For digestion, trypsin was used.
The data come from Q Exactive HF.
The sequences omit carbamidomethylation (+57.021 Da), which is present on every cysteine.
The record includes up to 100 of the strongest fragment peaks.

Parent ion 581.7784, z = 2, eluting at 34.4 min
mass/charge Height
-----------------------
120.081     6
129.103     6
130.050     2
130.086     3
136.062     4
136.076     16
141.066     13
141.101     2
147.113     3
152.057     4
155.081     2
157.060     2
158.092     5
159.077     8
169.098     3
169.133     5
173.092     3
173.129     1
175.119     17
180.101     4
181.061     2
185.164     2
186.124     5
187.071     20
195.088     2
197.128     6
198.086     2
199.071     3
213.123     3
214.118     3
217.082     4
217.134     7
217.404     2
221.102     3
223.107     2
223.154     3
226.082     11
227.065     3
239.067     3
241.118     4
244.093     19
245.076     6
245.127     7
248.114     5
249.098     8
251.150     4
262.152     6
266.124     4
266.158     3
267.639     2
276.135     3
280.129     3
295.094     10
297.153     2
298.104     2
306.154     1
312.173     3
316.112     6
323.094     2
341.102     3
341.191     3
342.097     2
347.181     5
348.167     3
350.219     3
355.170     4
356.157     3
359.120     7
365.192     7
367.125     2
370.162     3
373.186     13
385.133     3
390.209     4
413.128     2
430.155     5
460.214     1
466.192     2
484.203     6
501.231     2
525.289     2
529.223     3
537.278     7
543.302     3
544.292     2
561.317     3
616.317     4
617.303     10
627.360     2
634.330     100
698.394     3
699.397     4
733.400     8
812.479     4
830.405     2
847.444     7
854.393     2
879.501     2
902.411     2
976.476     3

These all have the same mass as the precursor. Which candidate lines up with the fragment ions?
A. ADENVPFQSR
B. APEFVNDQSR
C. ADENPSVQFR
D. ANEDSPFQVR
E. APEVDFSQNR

It is A, ADENVPFQSR. Matched b and y ions per candidate: 12 for A, 4 for B, 7 for C, 3 for D and 2 for E.

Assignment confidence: confident
Peak assignments: y(5) (634.33), b(2) (187.07), int(EN) (244.09), y(1) (175.12), y(3)-17 (373.19), int(EN-18) (226.08), y(5)-17 (617.30), a(2) (159.08), y(6) (733.40), int(DEN) (359.12), y(7) (847.44), y(2)-17 (245.13), y(4) (537.28), int(DE) (245.08), b(3) (316.11), y(2) (262.15), int(VP) (197.13), immonium F (120.08), b(4) (430.16), int(VP-28) (169.13), y(1)-17 (158.09), int(NV-28) (186.12), y(3) (390.21), int(DE-28) (217.08), y(5)-18 (616.32), int(DE-18) (227.07), int(NV) (214.12), y(8) (976.48), b(5) (529.22), int(FQ) (276.14), a(5) (501.23), y(7)-17 (830.41), b(3)-18 (298.10), b(4)-17 (413.13)